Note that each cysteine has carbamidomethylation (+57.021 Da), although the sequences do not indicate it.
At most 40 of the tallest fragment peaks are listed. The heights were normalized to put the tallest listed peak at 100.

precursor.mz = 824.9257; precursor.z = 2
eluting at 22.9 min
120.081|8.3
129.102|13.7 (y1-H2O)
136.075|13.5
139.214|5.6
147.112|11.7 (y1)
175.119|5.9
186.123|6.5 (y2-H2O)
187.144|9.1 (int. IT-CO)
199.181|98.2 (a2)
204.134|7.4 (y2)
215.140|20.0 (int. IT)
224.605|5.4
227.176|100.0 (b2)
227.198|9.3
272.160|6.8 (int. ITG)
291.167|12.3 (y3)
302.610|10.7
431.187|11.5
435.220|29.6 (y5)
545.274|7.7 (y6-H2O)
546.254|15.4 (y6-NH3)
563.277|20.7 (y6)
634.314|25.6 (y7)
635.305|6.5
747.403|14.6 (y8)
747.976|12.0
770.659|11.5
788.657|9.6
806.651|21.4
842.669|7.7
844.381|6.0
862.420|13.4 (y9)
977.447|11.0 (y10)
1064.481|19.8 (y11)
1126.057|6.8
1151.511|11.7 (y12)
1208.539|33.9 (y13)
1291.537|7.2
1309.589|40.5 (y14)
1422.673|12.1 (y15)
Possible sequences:
* LLITGSSDDLAQGSSGK, probability 0.99
Formula: C68H117N19O28
Precursor error: +3.2 ppm
Explained intensity: 77%
Bonds covered: 14 of 16
Residues whose order the peaks leave open: G13-S14

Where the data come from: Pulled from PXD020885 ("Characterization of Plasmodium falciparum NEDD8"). The sample was prepared from Saccharomyces cerevisiae. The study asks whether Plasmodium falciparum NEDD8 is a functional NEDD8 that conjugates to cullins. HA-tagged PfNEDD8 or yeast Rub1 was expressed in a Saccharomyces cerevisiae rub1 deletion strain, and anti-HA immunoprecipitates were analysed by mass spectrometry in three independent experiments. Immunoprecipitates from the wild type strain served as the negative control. Experimental condition: strain: BY4741; material: anti-HA immunoprecipitate of cell lysate; genotype: rub1 deletion expressing HA-tagged P. falciparum NEDD8; treatment: anti-HA immunoprecipitation; medium: YPD; extract: in-gel tryptic digest. Peptides were generated by digestion with trypsin. Instrument = Q Exactive HF; fragmentation = HCD.